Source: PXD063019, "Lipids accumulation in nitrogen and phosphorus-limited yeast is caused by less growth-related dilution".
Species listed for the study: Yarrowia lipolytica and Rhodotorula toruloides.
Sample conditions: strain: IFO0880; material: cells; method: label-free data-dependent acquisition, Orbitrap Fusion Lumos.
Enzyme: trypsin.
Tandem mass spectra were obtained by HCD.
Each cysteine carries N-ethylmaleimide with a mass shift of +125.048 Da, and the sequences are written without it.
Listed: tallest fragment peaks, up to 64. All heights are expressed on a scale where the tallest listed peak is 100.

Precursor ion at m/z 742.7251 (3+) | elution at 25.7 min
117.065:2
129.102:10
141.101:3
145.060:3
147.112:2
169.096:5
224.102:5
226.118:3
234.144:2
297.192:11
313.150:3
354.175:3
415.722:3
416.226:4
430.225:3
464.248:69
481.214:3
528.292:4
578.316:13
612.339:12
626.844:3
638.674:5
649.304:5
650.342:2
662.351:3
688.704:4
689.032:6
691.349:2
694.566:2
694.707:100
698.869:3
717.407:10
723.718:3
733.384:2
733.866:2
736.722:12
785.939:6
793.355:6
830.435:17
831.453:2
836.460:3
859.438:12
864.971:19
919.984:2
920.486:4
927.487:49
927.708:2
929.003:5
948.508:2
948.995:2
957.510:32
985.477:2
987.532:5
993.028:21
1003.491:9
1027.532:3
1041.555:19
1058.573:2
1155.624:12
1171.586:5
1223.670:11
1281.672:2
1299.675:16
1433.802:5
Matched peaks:
* 117.07 = a2
* 129.10 = y1-H2O
* 141.10 = PA-CO internal
* 145.06 = b2
* 147.11 = y1
* 169.10 = PA internal
* 224.10 = b3-H2O
* 226.12 = PAG internal
* 234.14 = y2
* 297.19 = PAK internal
* 313.15 = b4
* 354.18 = PAGQ internal
* 415.72 = y8 2+
* 464.25 = y9 2+
* 528.29 = y10 2+
* 612.34 = y12 2+
* 650.34 = b14 2+
* 662.35 = y6
* 694.71 = y21 3+
* 698.87 = b15 2+
* 717.41 = y14 2+
* 723.72 = y22 3+
* 733.38 = y7
* 736.72 = precursor-H2O 3+
* 785.94 = y15 2+
* 793.36 = b9
* 830.44 = y8
* 836.46 = y16 2+
* 864.97 = y17 2+
* 920.49 = y18-NH3 2+
* 927.49 = y9
* 929.00 = y18 2+
* 948.51 = y19-H2O 2+
* 949.00 = y19-NH3 2+
* 957.51 = y19 2+
* 985.48 = b11-H2O
* 993.03 = y20 2+
* 1003.49 = b11
* 1041.56 = y21 2+
* 1171.59 = b13
* 1223.67 = y12
* 1281.67 = b14-H2O
* 1299.68 = b14
* 1433.80 = y14
Top hit: GSPAGQGTHPLPAKPPAQAQTSK - 99%
Elemental formula: C96H156N30O31 | Calculated monoisotopic mass: 2225.1553 Da | Explained intensity: 85% | Bond coverage: 17 of 22 | From protein: BY PROTMAP: gi|472584191|gb|EMS21797.1| RNA-binding protein [Rhodosporidium toruloides NP11] (FGENESH: predicted gene_10.115, A0A0K3CL48) | Peptide ends: one end was not made by the enzyme | Stretches of unproven order: P10-L11, P12-A13, Q18-T21